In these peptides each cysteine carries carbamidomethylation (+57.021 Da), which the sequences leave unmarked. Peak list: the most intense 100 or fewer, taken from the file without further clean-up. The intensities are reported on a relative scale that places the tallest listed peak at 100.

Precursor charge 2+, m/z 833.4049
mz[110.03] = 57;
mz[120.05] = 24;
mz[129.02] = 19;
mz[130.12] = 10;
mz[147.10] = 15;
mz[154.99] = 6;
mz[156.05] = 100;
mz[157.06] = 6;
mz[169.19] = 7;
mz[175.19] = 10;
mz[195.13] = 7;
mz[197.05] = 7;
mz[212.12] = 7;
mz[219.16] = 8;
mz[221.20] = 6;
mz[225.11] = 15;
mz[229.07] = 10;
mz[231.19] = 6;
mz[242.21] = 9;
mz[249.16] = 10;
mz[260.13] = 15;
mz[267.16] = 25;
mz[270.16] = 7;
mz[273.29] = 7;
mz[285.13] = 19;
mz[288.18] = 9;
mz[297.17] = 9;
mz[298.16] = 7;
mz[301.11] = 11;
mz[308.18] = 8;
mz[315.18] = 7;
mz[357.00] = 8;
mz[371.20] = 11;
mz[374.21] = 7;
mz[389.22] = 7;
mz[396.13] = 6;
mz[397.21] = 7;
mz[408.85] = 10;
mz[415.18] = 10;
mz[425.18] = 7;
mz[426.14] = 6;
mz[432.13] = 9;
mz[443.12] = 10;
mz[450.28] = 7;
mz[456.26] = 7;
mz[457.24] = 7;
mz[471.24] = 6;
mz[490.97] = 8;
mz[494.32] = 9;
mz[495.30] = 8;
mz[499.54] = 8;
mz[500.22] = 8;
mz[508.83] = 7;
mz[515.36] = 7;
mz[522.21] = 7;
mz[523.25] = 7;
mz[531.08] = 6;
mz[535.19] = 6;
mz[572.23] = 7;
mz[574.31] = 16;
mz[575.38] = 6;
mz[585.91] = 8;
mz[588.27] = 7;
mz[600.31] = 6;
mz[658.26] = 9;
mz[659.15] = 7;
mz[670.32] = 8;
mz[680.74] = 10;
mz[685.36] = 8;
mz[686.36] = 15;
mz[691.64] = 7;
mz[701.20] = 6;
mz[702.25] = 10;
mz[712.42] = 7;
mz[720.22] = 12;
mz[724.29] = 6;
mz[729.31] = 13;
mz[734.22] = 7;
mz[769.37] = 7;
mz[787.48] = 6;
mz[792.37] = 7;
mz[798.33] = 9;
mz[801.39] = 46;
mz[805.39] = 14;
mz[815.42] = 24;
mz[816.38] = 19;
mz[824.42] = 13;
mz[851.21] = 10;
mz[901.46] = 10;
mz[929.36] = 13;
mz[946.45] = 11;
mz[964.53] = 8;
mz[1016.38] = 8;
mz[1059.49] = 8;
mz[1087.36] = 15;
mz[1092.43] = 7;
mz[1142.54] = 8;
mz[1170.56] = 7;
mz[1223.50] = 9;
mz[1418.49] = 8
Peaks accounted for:
110.03 → imm(H)
815.42 → y7
129.02 → y1-H2O
574.31 → y5
147.10 → y1
260.13 → y2
824.42 → prec-H2O²⁺
720.22 → b7
371.20 → y3-H2O
946.45 → y8
415.18 → a4
680.74 → y12²⁺
851.21 → b8
443.12 → b4
702.25 → y6 or b7-H2O
242.21 → y2-H2O
1223.50 → y11
288.18 → b3-H2O
685.36 → y6-NH3
500.22 → b5
964.53 → b9
219.16 → b2
1092.43 → b10
389.22 → y3
425.18 → b4-H2O
575.38 → y5 M+1
724.29 → y13²⁺
Leading candidate: FASHGGYMLQGQELK (0.99)
PTMs: none; Formula: C74H112N20O22S; Error: -1.7 ppm; Explained intensity: 30%; Backbone bonds with an ion: 11 of 14; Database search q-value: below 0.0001; Residues the ladder does not order: F1-A2, G6-Y7, G11-Q12

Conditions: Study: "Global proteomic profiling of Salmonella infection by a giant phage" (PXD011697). Species of origin: Salmonella phage SPN3US. Recorded for this sample: material: cells; medium: M9CA medium with glucose. Digest: trypsin. Instrument used: Orbitrap Fusion Lumos. Low-resolution MS/MS; allow 0.5 m/z on fragment masses.